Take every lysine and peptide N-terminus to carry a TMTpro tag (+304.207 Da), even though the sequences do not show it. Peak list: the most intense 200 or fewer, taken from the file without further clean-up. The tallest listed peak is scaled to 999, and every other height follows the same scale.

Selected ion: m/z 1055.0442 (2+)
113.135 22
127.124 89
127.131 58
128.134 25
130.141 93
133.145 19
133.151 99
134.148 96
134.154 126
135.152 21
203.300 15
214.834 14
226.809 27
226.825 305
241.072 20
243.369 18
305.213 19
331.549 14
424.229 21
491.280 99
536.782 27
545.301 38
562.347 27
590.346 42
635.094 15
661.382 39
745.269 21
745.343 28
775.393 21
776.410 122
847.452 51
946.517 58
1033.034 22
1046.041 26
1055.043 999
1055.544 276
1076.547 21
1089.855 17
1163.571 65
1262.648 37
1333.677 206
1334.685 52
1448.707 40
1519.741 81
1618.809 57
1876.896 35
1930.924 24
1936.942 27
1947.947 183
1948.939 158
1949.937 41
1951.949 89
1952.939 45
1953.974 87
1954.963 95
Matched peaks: 545.30 [y4] | 775.39 [y6 +TE] | 1076.55 [y9 +GML] | 1163.57 [y10 +S] | 1262.65 [y11 +V] | 1333.68 [y12 +A] | 1448.71 [y13 +D] | 1519.74 [y14 +A] | 1618.81 [y15 +V] | 491.28 [b2 +GE] | 590.35 [b3 +V] | 661.38 [b4 +A] | 776.41 [b5 +D] | 847.45 [b6 +A] | 946.52 [b7 +V] | 562.35 [a3] | 1046.04 [p-18^2] | 1055.04 [p^2] | 305.21 [cleaved tag] | 127.12 [tag reporter] | 127.13 [tag reporter] | 128.13 [tag reporter] | 130.14 [tag reporter] | 133.15 [tag reporter] | 133.15 [tag reporter] | 134.15 [tag reporter] | 134.15 [tag reporter] | 135.15 [tag reporter] | 1055.54 [p^2 iso1] | 1334.69 [y12 iso1]
Leading candidate: GEVADAVSGMLTELQER (0.99)
Modified residues: only the fixed ones
Molecular formula: C82[13C]7H150N22[15N]2O32S
Precursor mass error: -0.3 ppm
Matched intensity: 69%
Bonds covered: 9 of 16
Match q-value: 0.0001
Measured neutral mass: 2108.074 Da

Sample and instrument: Protease: trypsin. What were the spectra measured on? Orbitrap Fusion Lumos.